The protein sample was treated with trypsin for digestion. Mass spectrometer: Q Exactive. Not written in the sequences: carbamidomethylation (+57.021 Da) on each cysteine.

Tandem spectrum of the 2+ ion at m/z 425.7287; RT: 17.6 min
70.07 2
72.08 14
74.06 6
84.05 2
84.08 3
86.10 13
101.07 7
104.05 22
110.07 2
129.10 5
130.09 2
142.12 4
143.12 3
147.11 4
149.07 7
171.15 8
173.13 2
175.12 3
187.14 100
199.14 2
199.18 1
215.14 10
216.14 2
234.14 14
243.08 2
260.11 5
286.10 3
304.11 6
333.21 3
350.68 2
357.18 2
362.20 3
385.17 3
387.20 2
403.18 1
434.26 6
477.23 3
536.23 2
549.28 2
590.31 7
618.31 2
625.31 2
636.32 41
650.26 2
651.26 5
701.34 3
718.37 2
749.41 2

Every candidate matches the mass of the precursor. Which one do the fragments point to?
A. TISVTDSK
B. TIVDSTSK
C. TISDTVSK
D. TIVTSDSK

Pick C, TISDTVSK.

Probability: 99%
Explained peaks:
- 187.14: a2
- 636.32: y6
- 72.08: imm V
- 234.14: y2
- 86.10: imm L/I
- 215.14: b2
- 434.26: y4
- 74.06: a1
- 304.11: internal SDT
- 129.10: y1-H2O
- 147.11: y1
- 286.10: internal SDT-H2O
- 333.21: y3
- 84.08: imm K-NH3
- 618.31: y6-H2O
- 549.28: y5
- 130.09: y1-NH3
- 216.14: y2-H2O
- 749.41: y7
- 403.18: internal SDTV